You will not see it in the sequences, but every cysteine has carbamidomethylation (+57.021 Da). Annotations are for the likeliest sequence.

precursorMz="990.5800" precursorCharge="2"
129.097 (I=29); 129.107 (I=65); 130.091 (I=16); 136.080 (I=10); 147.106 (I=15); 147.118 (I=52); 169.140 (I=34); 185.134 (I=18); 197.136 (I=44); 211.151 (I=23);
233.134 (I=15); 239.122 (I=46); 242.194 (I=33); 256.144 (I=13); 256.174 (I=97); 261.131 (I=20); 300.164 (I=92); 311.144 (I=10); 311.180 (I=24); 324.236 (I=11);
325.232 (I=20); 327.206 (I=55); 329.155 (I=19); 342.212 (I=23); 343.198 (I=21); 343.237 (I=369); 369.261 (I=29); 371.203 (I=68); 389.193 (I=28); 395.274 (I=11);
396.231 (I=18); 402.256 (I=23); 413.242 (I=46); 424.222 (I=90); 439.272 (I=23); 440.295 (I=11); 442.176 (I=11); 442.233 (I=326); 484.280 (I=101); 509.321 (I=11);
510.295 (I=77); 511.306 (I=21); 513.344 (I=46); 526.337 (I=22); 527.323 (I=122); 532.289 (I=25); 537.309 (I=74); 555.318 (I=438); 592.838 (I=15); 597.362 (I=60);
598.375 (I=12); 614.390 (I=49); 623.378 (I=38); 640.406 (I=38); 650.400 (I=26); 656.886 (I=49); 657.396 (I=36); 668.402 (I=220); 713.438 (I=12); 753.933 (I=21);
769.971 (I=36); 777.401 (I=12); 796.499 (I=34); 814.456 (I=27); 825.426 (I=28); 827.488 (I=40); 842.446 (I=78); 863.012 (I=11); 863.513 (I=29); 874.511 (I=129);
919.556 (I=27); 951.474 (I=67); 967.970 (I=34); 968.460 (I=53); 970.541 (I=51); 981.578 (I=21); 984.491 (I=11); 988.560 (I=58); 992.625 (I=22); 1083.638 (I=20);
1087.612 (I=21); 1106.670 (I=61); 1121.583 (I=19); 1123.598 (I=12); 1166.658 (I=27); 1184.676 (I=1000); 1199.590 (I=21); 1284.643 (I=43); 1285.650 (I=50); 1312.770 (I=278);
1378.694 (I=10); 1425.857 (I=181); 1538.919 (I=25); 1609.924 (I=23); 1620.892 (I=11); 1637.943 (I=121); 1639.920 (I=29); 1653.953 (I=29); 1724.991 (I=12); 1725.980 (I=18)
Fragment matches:
* 343.237 = y3
* 513.344 = y5
* 614.390 = y6
* 874.511 = y8
* 988.560 = y9
* 1087.612 = y10
* 1184.676 = y11
* 592.838 = y11²⁺
* 1312.770 = y12
* 656.886 = y12²⁺
* 1425.857 = y13
* 713.438 = y13²⁺
* 1538.919 = y14
* 769.971 = y14²⁺
* 1653.953 = y15
* 827.488 = y15²⁺
* 1724.991 = y16
* 863.012 = y16²⁺
* 919.556 = y17²⁺
* 327.206 = b4
* 442.233 = b5
* 555.318 = b6
* 668.402 = b7
* 796.499 = b8
* 992.625 = b10
* 1106.670 = b11
* 1637.943 = b16
* 597.362 = y6-NH3
* 970.541 = y9-H2O
* 1166.658 = y11-H2O
* 424.222 = b5-H2O
* 537.309 = b6-H2O
* 650.400 = b7-H2O
* 753.933 = b15-H2O²⁺
* 1620.892 = b16-NH3
* 527.323 = a6
* 640.406 = a7
* 981.578 = prec-H2O²⁺
* 413.242 = internal LADI
* 439.272 = internal KPVN
* 1725.980 = y16 isotope
Suggested sequence: AALADILKPVNPYTGLPVK
ID confidence: firm
Formula: C93H154N22O25 | Mass error: -0.1 ppm | Bonds covered: 13 of 18 | From protein: F-box only protein 15 (FBXO15, Q8NCQ5) | Organism: Homo sapiens | Observed mass: 1979.145 Da | Order taken from the database: P12-Y13, G15-L16, P17-K19

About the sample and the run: Taxonomy: Homo sapiens. Digestion protease: trypsin. Fragmentation | HCD.